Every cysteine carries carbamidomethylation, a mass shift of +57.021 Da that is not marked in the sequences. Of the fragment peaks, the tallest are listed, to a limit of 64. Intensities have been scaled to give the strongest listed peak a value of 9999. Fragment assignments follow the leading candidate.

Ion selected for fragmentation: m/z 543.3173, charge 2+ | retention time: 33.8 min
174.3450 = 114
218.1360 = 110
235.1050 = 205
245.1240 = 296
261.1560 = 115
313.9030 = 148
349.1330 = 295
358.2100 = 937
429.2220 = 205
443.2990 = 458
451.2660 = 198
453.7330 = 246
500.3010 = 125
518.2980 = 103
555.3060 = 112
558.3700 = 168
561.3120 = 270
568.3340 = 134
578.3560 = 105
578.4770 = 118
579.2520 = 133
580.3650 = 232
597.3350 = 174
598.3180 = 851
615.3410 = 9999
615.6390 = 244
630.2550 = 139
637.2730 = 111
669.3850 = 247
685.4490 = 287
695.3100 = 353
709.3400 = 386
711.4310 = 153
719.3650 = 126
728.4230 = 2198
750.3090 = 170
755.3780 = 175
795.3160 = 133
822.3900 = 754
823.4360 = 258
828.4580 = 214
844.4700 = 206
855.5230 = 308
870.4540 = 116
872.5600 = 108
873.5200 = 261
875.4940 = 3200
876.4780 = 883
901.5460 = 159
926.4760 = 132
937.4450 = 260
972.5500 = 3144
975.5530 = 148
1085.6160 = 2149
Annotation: {"518.30": "y4", "615.34": "y5 +P", "728.42": "y6 +I", "875.49": "y7 +F", "972.55": "y8 +P", "358.21": "b3 +LPF", "669.39": "b6 +IPT", "597.34": "y5-H2O", "598.32": "y5-NH3", "261.16": "internal-FI"}
Possible peptides:
- LPFIPTIER	99%
Mods: none; Precursor mass error: -7.4 ppm; Intensity explained: 64%; Bonds covered: 6 of 8; Protein: Aminoacyl-transfer RNA synthetases class-II family profile domain-containing protein (PDIGIT_LOCUS12513, A0A9W4UQN2); Location: 369-377; Species: Periconia digitata; Neutral mass: 1084.620 Da

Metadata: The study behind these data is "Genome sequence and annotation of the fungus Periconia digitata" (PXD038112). In terms of species, the sample is from Periconia digitata. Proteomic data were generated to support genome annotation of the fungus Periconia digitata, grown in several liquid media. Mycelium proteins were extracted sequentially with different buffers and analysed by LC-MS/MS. The sample: strain: Y3 (CNCM I-4278); material: mycelium. The digest was prepared with trypsin. Spectra from timsTOF Pro.